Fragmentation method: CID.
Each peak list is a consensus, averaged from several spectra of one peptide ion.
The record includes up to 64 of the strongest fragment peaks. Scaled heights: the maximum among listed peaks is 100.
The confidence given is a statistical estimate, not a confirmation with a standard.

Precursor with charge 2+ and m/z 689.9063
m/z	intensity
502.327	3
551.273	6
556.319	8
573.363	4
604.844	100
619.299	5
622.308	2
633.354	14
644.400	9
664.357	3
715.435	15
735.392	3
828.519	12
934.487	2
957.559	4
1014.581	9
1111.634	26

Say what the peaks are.
  502.327 y_4
  551.273 b_6
  556.319 y_11++
  573.363 y_5
  604.844 y_12++
  633.354 y_13++
  644.400 y_6
  664.357 b_7
  715.435 y_7
  735.392 b_8
  828.519 y_8
  957.559 y_9
  1014.581 y_10
  1111.634 y_11

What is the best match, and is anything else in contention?
1. LGPPGELAAALLTR: almost certain

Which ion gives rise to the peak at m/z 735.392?
m/z: 735.392 | Ion: b_8 | Description: the first 8 residues (LGPPGELA), charge 1+

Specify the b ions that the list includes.
b6, b7 and b8.

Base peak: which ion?
m/z: 604.844 | Ion: y_12++ | Description: the last 12 residues (PPGELAAALLTR), charge 2+